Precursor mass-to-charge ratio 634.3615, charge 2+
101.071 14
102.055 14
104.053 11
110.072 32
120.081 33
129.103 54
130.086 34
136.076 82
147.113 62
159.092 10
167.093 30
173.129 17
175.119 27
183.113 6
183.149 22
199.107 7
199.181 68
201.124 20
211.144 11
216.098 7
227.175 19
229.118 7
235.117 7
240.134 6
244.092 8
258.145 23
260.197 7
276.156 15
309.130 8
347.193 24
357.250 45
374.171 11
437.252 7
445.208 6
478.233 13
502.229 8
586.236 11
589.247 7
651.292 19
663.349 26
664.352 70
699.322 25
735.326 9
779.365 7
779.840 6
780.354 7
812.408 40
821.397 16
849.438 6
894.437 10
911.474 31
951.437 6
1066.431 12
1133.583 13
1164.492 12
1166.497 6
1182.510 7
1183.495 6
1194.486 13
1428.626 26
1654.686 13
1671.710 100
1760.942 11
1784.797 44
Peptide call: H[Carbamidomethyl]NNYILVPIK 55%; or [Carbamidomethyl]-HNNYILVPIK 15%; or other 30%
These differ only in where the modification sits.
Precursor neutral mass: 1266.708 Da
Assignments for the leading candidate:
101.071 14 ?
102.055 14 ?
104.053 11 ?
110.072 32 immonium H
120.081 33 ?
129.103 54 y1-H2O
130.086 34 y1-NH3
136.076 82 immonium Y
147.113 62 y1
159.092 10 ?
167.093 30 a1
173.129 17 ?
175.119 27 ?
183.113 6 ?
183.149 22 ?
199.107 7 ?
199.181 68 ?
201.124 20 ?
211.144 11 ?
216.098 7 ?
227.175 19 ?
229.118 7 ?
235.117 7 ?
240.134 6 ?
244.092 8 ?
258.145 23 ?
260.197 7 y2
276.156 15 ?
309.130 8 b2
347.193 24 ?
357.250 45 y3
374.171 11 ?
437.252 7 ?
445.208 6 ?
478.233 13 ?
502.229 8 ?
586.236 11 b4
589.247 7 ?
651.292 19 ?
663.349 26 ?
664.352 70 ?
699.322 25 b5
735.326 9 ?
779.365 7 ?
779.840 6 ?
780.354 7 ?
812.408 40 b6
821.397 16 ?
849.438 6 ?
894.437 10 ?
911.474 31 b7
951.437 6 ?
1066.431 12 ?
1133.583 13 ?
1164.492 12 ?
1166.497 6 ?
1182.510 7 ?
1183.495 6 ?
1194.486 13 ?
1428.626 26 ?
1654.686 13 ?
1671.710 100 ?
1760.942 11 ?
1784.797 44 ?

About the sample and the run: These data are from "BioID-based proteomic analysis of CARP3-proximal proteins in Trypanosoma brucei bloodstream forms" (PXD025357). The sample under study is from Trypanosoma brucei. Recorded for this sample: material: cells; time: bloodstream form. Protease for the digest: trypsin. Recorded on Q Exactive. The peak lists were processed by MaxQuant, which moves fragments of known charge to their 1+ m/z.